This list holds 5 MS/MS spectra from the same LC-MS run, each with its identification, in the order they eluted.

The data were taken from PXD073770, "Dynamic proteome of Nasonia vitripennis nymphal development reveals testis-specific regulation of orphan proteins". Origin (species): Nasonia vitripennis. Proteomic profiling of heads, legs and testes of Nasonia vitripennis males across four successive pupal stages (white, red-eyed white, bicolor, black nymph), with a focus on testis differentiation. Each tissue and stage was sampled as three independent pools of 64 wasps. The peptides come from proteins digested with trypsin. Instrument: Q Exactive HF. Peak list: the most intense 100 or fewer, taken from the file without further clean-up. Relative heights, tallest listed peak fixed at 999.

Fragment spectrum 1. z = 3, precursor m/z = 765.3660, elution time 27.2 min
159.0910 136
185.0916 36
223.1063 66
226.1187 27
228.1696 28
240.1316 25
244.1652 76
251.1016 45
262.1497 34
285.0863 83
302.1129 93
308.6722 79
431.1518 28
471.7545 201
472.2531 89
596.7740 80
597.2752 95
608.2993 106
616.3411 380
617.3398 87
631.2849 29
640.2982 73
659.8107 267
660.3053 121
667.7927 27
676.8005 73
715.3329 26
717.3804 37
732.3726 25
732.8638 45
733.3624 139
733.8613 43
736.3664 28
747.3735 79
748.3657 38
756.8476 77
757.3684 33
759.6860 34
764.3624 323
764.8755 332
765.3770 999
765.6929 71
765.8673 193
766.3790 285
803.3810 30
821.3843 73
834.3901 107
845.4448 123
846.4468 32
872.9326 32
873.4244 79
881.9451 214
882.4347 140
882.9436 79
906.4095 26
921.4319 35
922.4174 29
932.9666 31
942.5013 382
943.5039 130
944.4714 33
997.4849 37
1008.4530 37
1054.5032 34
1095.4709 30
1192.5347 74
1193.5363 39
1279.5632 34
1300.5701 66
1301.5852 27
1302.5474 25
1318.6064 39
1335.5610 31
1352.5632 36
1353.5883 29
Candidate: WDETPGHGKGGETPGATPGVSTR, 0.90
Formula: C97H148N30O35; Observed mass: 2293.076 Da
Peak annotations: 159.0910 (immonium W) | 226.1187 (int. PGA) | 302.1129 (b2) | 308.6722 (y6^2) | 431.1518 (b3) | 471.7545 (y10^2) | 472.2531 (y10^2 isotope) | 616.3411 (y6) | 617.3398 (y6 isotope) | 667.7927 (b13-H2O^2) | 676.8005 (b13^2) | 717.3804 (y7) | 736.3664 (y16^2) | 759.6860 (p-NH3^3) | 845.4448 (y9) | 846.4468 (y9 isotope) | 872.9326 (y19-H2O^2) | 873.4244 (y19-NH3^2) | 881.9451 (y19^2) | 942.5013 (y10) | 943.5039 (y10 isotope) | 1008.4530 (b9) | 1054.5032 (y22^2) | 1335.5610 (b13-NH3) | 1352.5632 (b13)

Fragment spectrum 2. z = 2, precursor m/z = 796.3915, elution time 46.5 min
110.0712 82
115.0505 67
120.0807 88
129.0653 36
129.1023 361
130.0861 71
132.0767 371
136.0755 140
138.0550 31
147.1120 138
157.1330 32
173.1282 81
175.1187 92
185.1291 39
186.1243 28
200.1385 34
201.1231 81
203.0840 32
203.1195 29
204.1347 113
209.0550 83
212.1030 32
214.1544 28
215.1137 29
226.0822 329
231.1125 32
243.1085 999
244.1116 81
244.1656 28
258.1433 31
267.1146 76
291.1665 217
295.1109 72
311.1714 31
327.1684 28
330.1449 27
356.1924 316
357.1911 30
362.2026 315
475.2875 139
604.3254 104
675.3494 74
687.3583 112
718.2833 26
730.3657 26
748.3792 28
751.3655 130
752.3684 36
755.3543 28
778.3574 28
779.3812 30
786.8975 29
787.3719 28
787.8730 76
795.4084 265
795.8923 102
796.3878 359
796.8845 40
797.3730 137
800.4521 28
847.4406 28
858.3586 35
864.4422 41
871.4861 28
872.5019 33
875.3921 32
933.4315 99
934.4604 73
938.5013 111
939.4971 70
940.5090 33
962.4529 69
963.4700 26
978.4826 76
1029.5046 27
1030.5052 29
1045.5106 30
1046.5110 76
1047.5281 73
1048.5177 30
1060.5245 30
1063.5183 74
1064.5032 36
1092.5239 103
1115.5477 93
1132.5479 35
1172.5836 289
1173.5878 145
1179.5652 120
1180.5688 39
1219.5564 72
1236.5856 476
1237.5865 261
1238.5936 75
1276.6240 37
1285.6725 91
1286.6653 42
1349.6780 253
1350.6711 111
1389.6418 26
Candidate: NQIGSNNLM[+15.9949]EIASGK, 0.99
Formula: C64H110N20O25S; Observed mass: 1590.768 Da
Peak annotations: 129.1023 (y1-H2O) | 130.0861 (y1-NH3) | 147.1120 (y1) | 157.1330 (int. IA-CO) | 185.1291 (int. IA) | 186.1243 (y2-H2O) | 204.1347 (y2) | 215.1137 (a2) | 226.0822 (b2-NH3) | 243.1085 (b2) | 244.1116 (b2 isotope) | 258.1433 (int. IGS) | 291.1665 (y3) | 356.1924 (b3) | 362.2026 (y4) | 475.2875 (y5) | 604.3254 (y6) | 675.3494 (y13^2) | 730.3657 (y14-H2O^2) | 751.3655 (y7) | 752.3684 (y7 isotope) | 787.3719 (p-H2O^2) | 787.8730 (p-NH3^2) | 796.3878 (p^2) | 796.8845 (p^2 isotope) | 800.4521 (y8-CH4SO) | 864.4422 (y8) | 978.4826 (y9) | 1092.5239 (y10) | 1172.5836 (y12-CH4SO) | 1173.5878 (y12-CH4SO isotope) | 1179.5652 (y11) | 1180.5688 (y11 isotope) | 1219.5564 (y12-NH3) | 1236.5856 (y12) | 1237.5865 (y12 isotope) | 1238.5936 (y12 2nd isotope) | 1285.6725 (y13-CH4SO) | 1286.6653 (y13-CH4SO isotope) | 1349.6780 (y13) | 1350.6711 (y13 isotope)

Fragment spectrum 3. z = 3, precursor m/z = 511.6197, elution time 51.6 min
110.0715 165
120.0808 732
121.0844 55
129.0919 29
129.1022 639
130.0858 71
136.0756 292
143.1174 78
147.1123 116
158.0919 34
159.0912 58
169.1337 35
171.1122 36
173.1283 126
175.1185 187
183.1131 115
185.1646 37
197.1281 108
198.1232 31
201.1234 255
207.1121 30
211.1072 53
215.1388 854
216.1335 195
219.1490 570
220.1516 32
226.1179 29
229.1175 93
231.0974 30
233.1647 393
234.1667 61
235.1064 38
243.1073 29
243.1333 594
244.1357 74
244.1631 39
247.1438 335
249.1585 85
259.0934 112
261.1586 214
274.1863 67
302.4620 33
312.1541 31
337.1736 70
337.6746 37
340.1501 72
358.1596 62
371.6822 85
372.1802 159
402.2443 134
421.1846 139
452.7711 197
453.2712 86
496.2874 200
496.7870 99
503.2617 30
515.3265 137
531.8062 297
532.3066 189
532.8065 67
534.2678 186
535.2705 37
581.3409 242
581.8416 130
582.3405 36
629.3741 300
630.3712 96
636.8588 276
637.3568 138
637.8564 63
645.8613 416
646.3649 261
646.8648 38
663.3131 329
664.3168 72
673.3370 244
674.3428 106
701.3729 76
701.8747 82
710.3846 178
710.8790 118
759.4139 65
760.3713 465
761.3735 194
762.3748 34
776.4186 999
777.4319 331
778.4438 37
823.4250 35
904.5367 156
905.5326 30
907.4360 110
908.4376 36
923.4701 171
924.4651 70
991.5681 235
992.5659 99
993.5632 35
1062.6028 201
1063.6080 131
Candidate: LEEVASKFNLQVR, 0.99
Formula: C68H113N19O21; Observed mass: 1531.837 Da
Peak annotations: 120.0808 (immonium F) | 121.0844 (immonium F isotope) | 143.1174 (int. VA-CO) | 158.0919 (y1-NH3) | 171.1122 (int. VA) | 175.1185 (y1) | 198.1232 (int. SK-H2O) | 201.1234 (int. EV-CO) | 211.1072 (int. EV-H2O) | 215.1388 (a2) | 216.1335 (int. SK) | 229.1175 (int. EV) | 231.0974 (int. EE-CO) | 243.1333 (b2) | 244.1357 (b2 isotope) | 259.0934 (int. EE) | 274.1863 (y2) | 340.1501 (int. EEV-H2O) | 358.1596 (int. EEV) | 372.1802 (b3) | 402.2443 (y3) | 452.7711 (y7^2) | 453.2712 (y7^2 isotope) | 496.2874 (y8^2) | 496.7870 (y8^2 isotope) | 503.2617 (int. FNLQ) | 515.3265 (y4) | 531.8062 (y9^2) | 532.3066 (y9^2 isotope) | 532.8065 (y9^2 2nd isotope) | 581.3409 (y10^2) | 581.8416 (y10^2 isotope) | 582.3405 (y10^2 2nd isotope) | 629.3741 (y5) | 636.8588 (y11-H2O^2) | 637.3568 (y11-H2O^2 isotope) | 637.8564 (y11-H2O^2 2nd isotope) | 645.8613 (y11^2) | 646.3649 (y11^2 isotope) | 646.8648 (y11^2 2nd isotope) | 701.3729 (y12-H2O^2) | 701.8747 (y12-NH3^2) | 710.3846 (y12^2) | 759.4139 (y6-NH3) | 904.5367 (y7) | 905.5326 (y7 isotope) | 991.5681 (y8) | 992.5659 (y8 isotope) | 993.5632 (y8 2nd isotope) | 1062.6028 (y9) | 1063.6080 (y9 isotope)

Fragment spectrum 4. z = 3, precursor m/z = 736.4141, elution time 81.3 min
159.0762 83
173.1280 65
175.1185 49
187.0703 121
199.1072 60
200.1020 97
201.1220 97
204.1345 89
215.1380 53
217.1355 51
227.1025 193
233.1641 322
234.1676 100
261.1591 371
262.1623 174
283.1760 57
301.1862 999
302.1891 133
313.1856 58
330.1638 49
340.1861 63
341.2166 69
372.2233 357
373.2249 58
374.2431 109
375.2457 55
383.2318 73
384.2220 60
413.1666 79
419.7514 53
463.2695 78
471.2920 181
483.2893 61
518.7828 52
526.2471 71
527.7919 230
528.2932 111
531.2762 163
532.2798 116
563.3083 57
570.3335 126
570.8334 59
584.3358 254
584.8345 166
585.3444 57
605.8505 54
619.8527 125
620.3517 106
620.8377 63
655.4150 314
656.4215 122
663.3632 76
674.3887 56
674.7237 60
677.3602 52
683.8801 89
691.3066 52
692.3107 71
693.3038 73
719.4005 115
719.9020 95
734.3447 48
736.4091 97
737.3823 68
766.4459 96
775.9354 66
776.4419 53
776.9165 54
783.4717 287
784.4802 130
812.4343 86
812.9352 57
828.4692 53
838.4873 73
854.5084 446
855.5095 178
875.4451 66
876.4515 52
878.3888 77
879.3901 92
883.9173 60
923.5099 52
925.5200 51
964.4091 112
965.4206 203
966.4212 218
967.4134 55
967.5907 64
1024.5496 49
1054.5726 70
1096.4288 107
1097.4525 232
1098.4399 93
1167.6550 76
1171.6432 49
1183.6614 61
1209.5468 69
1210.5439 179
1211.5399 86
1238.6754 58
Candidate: ADPELKKELSEIAQAIVAPGK, 0.99
Formula: C98H167N25O32; Observed mass: 2206.220 Da
Peak annotations: 159.0762 (a2) | 187.0703 (b2) | 204.1345 (y2) | 283.1760 (y3-H2O) | 301.1862 (y3) | 302.1891 (y3 isotope) | 313.1856 (int. IAQ) | 330.1638 (int. ELS) | 340.1861 (int. PEL) | 372.2233 (y4) | 373.2249 (y4 isotope) | 384.2220 (int. IAQA) | 413.1666 (b4) | 471.2920 (y5) | 526.2471 (b5) | 655.4150 (y7) | 656.4215 (y7 isotope) | 674.3887 (y19^3) | 674.7237 (y19^3 isotope) | 677.3602 (b12^2) | 736.4091 (p^3) | 766.4459 (y8-NH3) | 776.9165 (b14^2) | 783.4717 (y8) | 784.4802 (y8 isotope) | 812.4343 (b15^2) | 812.9352 (b15^2 isotope) | 854.5084 (y9) | 855.5095 (y9 isotope) | 967.5907 (y10) | 1024.5496 (b9) | 1183.6614 (y12)

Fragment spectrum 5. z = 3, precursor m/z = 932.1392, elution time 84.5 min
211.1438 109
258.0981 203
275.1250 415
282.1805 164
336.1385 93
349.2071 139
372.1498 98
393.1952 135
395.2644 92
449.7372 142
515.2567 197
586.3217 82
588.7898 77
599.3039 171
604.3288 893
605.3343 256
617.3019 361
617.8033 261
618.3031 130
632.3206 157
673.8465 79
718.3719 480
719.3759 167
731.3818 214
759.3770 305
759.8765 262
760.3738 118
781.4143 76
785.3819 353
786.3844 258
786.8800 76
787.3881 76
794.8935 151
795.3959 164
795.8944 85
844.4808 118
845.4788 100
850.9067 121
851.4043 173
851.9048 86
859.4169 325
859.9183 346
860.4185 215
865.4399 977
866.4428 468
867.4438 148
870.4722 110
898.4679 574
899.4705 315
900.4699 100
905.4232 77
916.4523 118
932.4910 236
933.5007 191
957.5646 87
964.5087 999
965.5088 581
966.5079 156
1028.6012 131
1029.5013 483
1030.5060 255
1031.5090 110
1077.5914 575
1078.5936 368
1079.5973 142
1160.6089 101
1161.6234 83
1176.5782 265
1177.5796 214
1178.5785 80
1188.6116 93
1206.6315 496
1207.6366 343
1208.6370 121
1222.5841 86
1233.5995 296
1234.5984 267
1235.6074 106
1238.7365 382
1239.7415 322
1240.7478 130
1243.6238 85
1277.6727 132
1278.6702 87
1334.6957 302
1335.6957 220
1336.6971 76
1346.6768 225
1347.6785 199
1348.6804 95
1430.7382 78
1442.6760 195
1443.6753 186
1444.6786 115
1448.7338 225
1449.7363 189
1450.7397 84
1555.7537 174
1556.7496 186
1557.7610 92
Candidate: HHPLNWIMFGLNGAEIVFNPSATTK, 0.99
Formula: C129H192N34O34S; Observed mass: 2793.396 Da
Peak annotations: 211.1438 (int. PL) | 275.1250 (b2) | 336.1385 (int. MFG) | 349.2071 (y3) | 372.1498 (int. NGAE) | 393.1952 (b6^2) | 449.7372 (b7^2) | 515.2567 (b8^2) | 586.3217 (y6-H2O) | 588.7898 (b9^2) | 599.3039 (b5) | 604.3288 (y6) | 605.3343 (y6 isotope) | 617.3019 (b10^2) | 617.8033 (b10^2 isotope) | 618.3031 (b10^2 2nd isotope) | 673.8465 (b11^2) | 718.3719 (y7) | 719.3759 (y7 isotope) | 759.3770 (b13^2) | 759.8765 (b13^2 isotope) | 760.3738 (b13^2 2nd isotope) | 781.4143 (y15^2) | 785.3819 (b6) | 786.3844 (b6 isotope) | 787.3881 (b6 2nd isotope) | 794.8935 (b14^2) | 795.3959 (b14^2 isotope) | 795.8944 (b14^2 2nd isotope) | 850.9067 (b15-NH3^2) | 851.4043 (b15-NH3^2 isotope) | 851.9048 (b15-NH3^2 2nd isotope) | 859.4169 (b15^2) | 859.9183 (b15^2 isotope) | 860.4185 (b15^2 2nd isotope) | 865.4399 (y8) | 866.4428 (y8 isotope) | 867.4438 (y8 2nd isotope) | 870.4722 (a7) | 898.4679 (b7) | 899.4705 (b7 isotope) | 900.4699 (b7 2nd isotope) | 964.5087 (y9) | 965.5088 (y9 isotope) | 966.5079 (y9 2nd isotope) | 1029.5013 (b8) | 1030.5060 (b8 isotope) | 1031.5090 (b8 2nd isotope) | 1077.5914 (y10) | 1078.5936 (y10 isotope) | 1079.5973 (y10 2nd isotope) | 1176.5782 (b9) | 1177.5796 (b9 isotope) | 1178.5785 (b9 2nd isotope) | 1188.6116 (y11-H2O) | 1206.6315 (y11) | 1207.6366 (y11 isotope) | 1208.6370 (y11 2nd isotope) | 1233.5995 (b10) | 1234.5984 (b10 isotope) | 1235.6074 (b10 2nd isotope) | 1277.6727 (y12) | 1278.6702 (y12 isotope) | 1334.6957 (y13) | 1335.6957 (y13 isotope) | 1336.6971 (y13 2nd isotope) | 1346.6768 (b11) | 1347.6785 (b11 isotope) | 1348.6804 (b11 2nd isotope) | 1430.7382 (y14-H2O) | 1448.7338 (y14) | 1449.7363 (y14 isotope) | 1450.7397 (y14 2nd isotope)